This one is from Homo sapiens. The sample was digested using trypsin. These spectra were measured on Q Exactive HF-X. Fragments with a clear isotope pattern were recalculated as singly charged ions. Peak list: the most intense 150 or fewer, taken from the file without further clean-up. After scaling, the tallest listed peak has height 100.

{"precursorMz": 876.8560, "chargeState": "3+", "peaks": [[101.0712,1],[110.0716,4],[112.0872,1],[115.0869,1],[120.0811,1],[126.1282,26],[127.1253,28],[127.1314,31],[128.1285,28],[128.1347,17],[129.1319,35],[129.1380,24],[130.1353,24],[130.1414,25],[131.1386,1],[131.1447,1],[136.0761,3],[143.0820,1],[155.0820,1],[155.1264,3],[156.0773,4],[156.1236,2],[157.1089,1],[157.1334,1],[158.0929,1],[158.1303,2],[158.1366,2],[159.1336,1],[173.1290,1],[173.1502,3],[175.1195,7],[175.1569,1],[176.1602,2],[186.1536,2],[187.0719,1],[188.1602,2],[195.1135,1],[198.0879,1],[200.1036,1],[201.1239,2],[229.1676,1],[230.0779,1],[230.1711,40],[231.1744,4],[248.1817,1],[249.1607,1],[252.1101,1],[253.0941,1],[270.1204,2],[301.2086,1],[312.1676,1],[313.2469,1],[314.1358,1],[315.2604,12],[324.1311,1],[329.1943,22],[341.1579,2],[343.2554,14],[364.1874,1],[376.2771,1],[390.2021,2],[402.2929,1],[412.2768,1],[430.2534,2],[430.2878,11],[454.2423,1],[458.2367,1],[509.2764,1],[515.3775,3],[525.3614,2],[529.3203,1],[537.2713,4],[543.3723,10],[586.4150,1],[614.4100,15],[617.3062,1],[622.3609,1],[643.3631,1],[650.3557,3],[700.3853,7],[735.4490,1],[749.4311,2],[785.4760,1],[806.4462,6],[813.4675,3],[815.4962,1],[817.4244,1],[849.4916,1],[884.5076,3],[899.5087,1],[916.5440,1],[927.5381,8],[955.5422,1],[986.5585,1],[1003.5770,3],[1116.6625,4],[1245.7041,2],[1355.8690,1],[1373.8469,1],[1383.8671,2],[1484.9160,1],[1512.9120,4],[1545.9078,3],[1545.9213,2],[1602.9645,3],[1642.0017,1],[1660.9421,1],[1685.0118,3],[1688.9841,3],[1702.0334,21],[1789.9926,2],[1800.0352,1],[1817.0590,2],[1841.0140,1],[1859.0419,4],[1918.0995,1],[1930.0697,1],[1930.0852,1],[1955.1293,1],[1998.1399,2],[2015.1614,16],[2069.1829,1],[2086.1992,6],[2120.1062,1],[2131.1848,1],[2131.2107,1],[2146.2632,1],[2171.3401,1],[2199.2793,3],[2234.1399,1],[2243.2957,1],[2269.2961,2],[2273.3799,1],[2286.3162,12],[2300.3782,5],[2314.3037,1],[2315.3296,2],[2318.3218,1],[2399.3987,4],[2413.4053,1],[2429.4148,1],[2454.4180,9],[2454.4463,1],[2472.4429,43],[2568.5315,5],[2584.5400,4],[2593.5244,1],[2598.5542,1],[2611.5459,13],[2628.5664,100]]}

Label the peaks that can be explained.
y1 = 175.12; y3 = 329.19; y4 = 458.24; y5 = 815.50; y6 = 916.54; y7 = 1003.58; y8 = 1116.66; y9 = 1245.70; y10 = 1602.96; y11 = 1702.03; y12 = 1817.06; y13 = 1918.10; y14 = 2015.16; y15 = 2086.20; y16 = 2199.28; y17 = 2286.32; b1 = 343.26; b2 = 430.29; b3 = 543.37; b4 = 614.41; b7 = 927.54; b9 = 1383.87; b10 = 1512.91; b14 = 2171.34; b15 = 2300.38; b17 = 2454.45; y1-H2O = 157.11; y1-NH3 = 158.09; y3-NH3 = 312.17; y7-NH3 = 986.56; y11-NH3 = 1685.01; y12-NH3 = 1800.04; y14-NH3 = 1998.14; y15-NH3 = 2069.18; y17-NH3 = 2269.30; b2-H2O = 412.28; b3-H2O = 525.36; a1 = 315.26; a2 = 402.29; a3 = 515.38; a4 = 586.42; a9 = 1355.87; a10 = 1484.92; parent = 2628.57; PTD internal = 314.14; PTDVK(tmt)E internal = 899.51; immonium R-NH3 = 112.09; cleaved tag = 230.17; reporter = 126.13; reporter = 127.13; reporter = 127.13; reporter = 128.13; reporter = 128.13; reporter = 129.13; reporter = 129.14; reporter = 130.14; reporter = 130.14; reporter = 131.14; reporter = 131.14; cleaved tag iso1 = 231.17

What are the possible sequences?
(tmt)-ISLAPTDVK(tmt)ELSTK(tmt)EPGR, very strong